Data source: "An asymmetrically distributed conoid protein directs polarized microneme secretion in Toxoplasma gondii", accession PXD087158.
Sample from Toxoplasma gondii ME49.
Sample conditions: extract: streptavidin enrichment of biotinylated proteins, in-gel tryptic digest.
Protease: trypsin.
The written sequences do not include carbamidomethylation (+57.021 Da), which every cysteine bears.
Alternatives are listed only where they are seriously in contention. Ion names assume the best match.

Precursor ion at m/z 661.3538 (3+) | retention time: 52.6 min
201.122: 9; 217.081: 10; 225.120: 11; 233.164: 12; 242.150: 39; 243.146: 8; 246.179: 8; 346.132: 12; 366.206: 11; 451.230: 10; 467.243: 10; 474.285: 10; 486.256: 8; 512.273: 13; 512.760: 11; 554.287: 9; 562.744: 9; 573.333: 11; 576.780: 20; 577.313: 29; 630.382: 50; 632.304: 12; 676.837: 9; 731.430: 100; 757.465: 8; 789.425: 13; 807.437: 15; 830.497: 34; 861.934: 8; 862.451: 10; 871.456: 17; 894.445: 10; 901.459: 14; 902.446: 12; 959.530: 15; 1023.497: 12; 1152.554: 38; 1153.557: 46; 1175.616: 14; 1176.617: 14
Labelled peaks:
- y2 +VK, 246.179
- y6, 630.382
- y7 +T, 731.430
- y8 +V, 830.497
- y11 +SEE, 1175.616
- b2 +LQ, 242.150
- b7, 807.437
- b10 +SEE, 1152.554
- b10 2+, 576.780
- b12 2+ +VT, 676.837
- b2-NH3, 225.120
- b7-H2O, 789.425
- internal TV, 201.122
- internal SE, 217.081
- b10 isotope, 1153.557
- y11 isotope, 1176.617
Likeliest peptide: LQVEHTVSEEVTGVDLVK
Assignment confidence: good, 90%
Mods: none; Elemental formula: C86H144N22O31; Theoretical neutral mass: 1981.0368 Da; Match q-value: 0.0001; Protein: pyruvate carboxylase (TGME49_284190, S8F846); Position in protein: 501-518; Taxon: Toxoplasma gondii